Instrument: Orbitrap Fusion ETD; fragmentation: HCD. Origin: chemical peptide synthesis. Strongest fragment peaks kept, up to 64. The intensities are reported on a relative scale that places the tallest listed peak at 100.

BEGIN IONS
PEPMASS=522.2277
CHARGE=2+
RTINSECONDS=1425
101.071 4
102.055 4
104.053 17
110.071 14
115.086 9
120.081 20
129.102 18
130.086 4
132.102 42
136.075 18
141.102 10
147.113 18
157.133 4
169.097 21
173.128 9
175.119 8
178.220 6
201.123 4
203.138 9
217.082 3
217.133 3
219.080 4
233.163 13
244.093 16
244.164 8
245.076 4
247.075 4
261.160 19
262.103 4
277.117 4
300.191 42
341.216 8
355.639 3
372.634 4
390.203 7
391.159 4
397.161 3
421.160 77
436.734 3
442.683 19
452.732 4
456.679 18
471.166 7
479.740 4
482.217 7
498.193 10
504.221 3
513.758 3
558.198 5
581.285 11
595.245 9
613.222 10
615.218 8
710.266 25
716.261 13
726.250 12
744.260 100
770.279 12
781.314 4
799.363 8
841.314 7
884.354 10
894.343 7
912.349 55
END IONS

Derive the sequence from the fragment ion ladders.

With a charge of 2+, the precursor at m/z 522.2277 amounts to 1042.441 Da as a neutral molecule.

The y ladder begins at 19.018 (water plus a proton) and is read from the C-terminus:
y1 132.102: +113.084 = L/I
y2 203.138: +71.036 = A
y3 300.191: +97.053 = P
From the end of the y ladder to the whole peptide (MH+): 743.26 = a gap that this step does not resolve

Here is the b series, read from the N-terminus and starting from a proton (1.007):
b2 247.075: +246.068 = a gap (could be D + M, in either order)
b4 471.166: +224.091 = a gap (could be H + S, in either order)
b5 558.198: +87.032 = S
b6 615.218: +57.020 = G
b7 744.260: +129.042 = E
b8 841.314: +97.054 = P
b9 912.349: +71.035 = A
Subtract the last b ion from the whole peptide (MH+, less water): 113.09 = L/I

Combined: {246.068}{224.091}SGEPAL. These steps give only the mass of each gap. Each L may be isoleucine.

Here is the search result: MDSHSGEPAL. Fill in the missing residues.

- MD: calculated 246.067, observed 246.068
- SH: calculated 224.091, observed 224.091
Whole peptide: calculated 1042.439 Da, measured 1042.441.

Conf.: very strong
Interpreted peaks: 102.055 -> imm. E | 104.053 -> imm. M | 110.071 -> imm. H | 132.102 -> y1 | 141.102 -> PA-CO internal | 169.097 -> PA internal | 203.138 -> y2 | 219.080 -> a2 | 247.075 -> b2 | 300.191 -> y3 | 372.634 -> b7++ | 421.160 -> b8++ | 456.679 -> b9++ | 471.166 -> b4 | 558.198 -> b5 | 615.218 -> b6 | 716.261 -> a7 | 726.250 -> b7-H2O | 744.260 -> b7 | 841.314 -> b8 | 884.354 -> a9 | 894.343 -> b9-H2O | 912.349 -> b9